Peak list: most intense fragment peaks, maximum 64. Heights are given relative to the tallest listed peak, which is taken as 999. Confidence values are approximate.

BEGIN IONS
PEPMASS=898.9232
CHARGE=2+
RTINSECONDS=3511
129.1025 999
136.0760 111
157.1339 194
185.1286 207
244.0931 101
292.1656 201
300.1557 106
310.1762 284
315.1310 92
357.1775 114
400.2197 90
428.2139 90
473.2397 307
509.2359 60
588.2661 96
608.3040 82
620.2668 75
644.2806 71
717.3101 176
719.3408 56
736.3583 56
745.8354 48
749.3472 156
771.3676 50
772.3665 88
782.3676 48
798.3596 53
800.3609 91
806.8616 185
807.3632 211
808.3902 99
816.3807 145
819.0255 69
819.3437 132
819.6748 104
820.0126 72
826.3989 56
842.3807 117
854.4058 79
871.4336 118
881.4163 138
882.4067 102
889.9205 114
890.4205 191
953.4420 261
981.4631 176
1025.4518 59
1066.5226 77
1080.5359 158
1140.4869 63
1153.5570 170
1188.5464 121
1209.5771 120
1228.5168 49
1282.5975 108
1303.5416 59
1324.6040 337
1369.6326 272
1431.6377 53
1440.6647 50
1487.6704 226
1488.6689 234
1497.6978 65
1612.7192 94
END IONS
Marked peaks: imm. Y at 136.0760; a2 at 157.1339; b2 at 185.1286; int. ADG at 244.0931; y2-H2O at 292.1656; b3 at 300.1557; y2 at 310.1762; int. ADGA at 315.1310; b4 at 357.1775; a5 at 400.2197; b5 at 428.2139; y3 at 473.2397; y4 at 588.2661; y5 at 717.3101; y13++ at 749.3472; y6-H2O at 798.3596; y14++ at 806.8616; y14++ isotope at 807.3632; b15++ at 808.3902; y6 at 816.3807; b9-H2O at 826.3989; y15++ at 842.3807; p-H2O++ at 889.9205; p-H2O++ isotope at 890.4205; y7 at 953.4420; b10 at 981.4631; y8 at 1066.5226; b11 at 1080.5359; y9 at 1153.5570; b12 at 1209.5771; y10 at 1282.5975; b13 at 1324.6040; y11 at 1369.6326; y12 at 1440.6647; b14 at 1487.6704; b14 isotope at 1488.6689; y13 at 1497.6978; y14 at 1612.7192
Interpretation: LADGASESLHVEDYKY
How sure: 99%
Formula: C79H117N19O29; Monoisotopic mass: 1795.8265 Da; Error: +3.0 ppm; Share of listed intensity explained: 67%; Backbone bonds with an ion: 15 of 15; Stretches of unproven order: none

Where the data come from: Recorded for this sample: material: tempeh; extract: SDS lysate, S-Trap tryptic peptides. For digestion, trypsin was used. The fragmentation method was HCD, and the measurements were made on Orbitrap Exploris 480.